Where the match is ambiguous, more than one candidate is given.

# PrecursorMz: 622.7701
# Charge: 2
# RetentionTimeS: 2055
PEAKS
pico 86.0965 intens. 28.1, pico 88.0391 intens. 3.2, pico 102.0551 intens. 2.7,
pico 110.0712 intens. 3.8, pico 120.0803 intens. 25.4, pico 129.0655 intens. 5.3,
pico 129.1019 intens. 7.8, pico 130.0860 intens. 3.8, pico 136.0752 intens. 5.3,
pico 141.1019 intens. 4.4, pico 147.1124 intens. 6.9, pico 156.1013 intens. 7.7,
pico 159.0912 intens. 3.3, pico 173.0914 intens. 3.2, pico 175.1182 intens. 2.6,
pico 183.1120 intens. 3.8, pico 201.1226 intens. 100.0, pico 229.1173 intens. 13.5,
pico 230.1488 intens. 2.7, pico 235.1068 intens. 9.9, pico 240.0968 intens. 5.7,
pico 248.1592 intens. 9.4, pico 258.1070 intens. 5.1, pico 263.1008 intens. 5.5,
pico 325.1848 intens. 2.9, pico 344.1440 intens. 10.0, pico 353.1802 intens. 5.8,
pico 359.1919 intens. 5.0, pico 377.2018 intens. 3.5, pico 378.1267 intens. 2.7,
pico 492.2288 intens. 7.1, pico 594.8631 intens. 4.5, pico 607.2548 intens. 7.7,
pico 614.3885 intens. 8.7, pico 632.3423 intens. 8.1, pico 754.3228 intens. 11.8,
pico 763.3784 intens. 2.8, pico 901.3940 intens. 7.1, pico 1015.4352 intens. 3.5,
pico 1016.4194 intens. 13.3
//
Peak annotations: y1 (147.11), y2 (248.16), y3 (377.20), y4 (492.23), y5 (607.25), y6 (754.32), y7 (901.39), y8 (1016.42), b2 (229.12), b3 (344.14), y1-H2O (129.10), y1-NH3 (130.09), y2-H2O (230.15), y3-H2O (359.19), a1 (88.04), a2 (201.12), int DF-CO (235.11), int DF (263.10), int FN[+0.9840]D (378.13), L/I immonium (86.10), E immonium (102.06), F immonium (120.08)
Peptide matches:
1) DIDFFN[+0.9840]DETK: 0.99
Molecular formula: C55H77N11O22
Monoisotopic mass: 1243.5245 Da
Intensity explained: 77%
Cleavages seen: 8 of 9
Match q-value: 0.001
From protein: Larval serum protein 1 gamma chain (Lsp1gamma, P11997)
Organism: Drosophila melanogaster
Neutral mass: 1243.526 Da
Order taken from the database: D1-I2

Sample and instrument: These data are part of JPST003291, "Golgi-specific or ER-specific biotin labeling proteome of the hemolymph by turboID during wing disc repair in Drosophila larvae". Sample: Drosophila melanogaster. Sample conditions: material: larval hemolymph; genotype: fat body Mgat2-V5-TurboID (Golgi-targeted); treatment: wing disc ablation. Protein cleavage by trypsin. Acquisition: HCD on Q Exactive.